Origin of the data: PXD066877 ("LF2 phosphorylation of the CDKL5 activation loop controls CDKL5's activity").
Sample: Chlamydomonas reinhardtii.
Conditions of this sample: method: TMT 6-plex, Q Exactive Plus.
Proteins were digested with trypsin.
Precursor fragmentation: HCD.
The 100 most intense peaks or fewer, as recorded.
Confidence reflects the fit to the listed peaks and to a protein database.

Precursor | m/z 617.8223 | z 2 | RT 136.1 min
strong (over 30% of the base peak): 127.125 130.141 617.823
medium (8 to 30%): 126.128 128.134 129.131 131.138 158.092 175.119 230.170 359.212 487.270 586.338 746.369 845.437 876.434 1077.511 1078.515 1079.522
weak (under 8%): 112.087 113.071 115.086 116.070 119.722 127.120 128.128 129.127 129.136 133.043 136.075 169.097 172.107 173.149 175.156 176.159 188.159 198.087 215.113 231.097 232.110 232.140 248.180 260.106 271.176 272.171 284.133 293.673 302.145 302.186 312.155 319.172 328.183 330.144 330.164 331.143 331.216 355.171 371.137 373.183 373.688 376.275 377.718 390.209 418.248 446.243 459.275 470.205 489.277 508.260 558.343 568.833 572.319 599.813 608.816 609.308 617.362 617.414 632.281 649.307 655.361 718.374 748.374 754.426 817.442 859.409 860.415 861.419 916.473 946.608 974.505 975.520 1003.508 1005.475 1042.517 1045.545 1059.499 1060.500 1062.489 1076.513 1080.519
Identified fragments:
mz,ion
175.119,y1
232.140,y2
319.172,y3
390.209,y4
489.277,y5
649.307,y6
748.374,y7
876.434,y8
359.212,b1
487.270,b2
586.338,b3
746.369,b4
845.437,b5
916.473,b6
1003.508,b7
158.092,y1-NH3
215.113,y2-NH3
302.145,y3-NH3
373.183,y4-NH3
632.281,y6-NH3
859.409,y8-NH3
1042.517,b8-H2O
331.216,a1
459.275,a2
558.343,a3
718.374,a4
817.442,a5
608.816,parent-H2O++
609.308,parent-NH3++
617.823,parent++
232.110,int(VC(cam)-CO)
260.106,int(VC(cam))
331.143,int(C(cam)VA)
112.087,imm R-NH3
133.043,imm C(cam)
230.170,cleaved tag
126.128,tag reporter
127.120,tag reporter
127.125,tag reporter
128.128,tag reporter
128.134,tag reporter
129.127,tag reporter
129.131,tag reporter
129.136,tag reporter
130.141,tag reporter
131.138,tag reporter
860.415,y8-NH3 isotope
861.419,y8-NH3 2nd isotope
Interpretation: (tmt)-EQVC(cam)VASGR
Confidence: confident, 99%
Chemical formula: C47[13C]4H88N15[15N]O17S | Calculated mass: 1233.6339 Da | Precursor mass error: -3.1 ppm | Share of listed intensity explained: 76% | Bonds covered: 8 of 8 | Protein: Intraflagellar transport protein 121 (CHLRE_11g475000v5, A8JFR3) | Observed mass: 1233.630 Da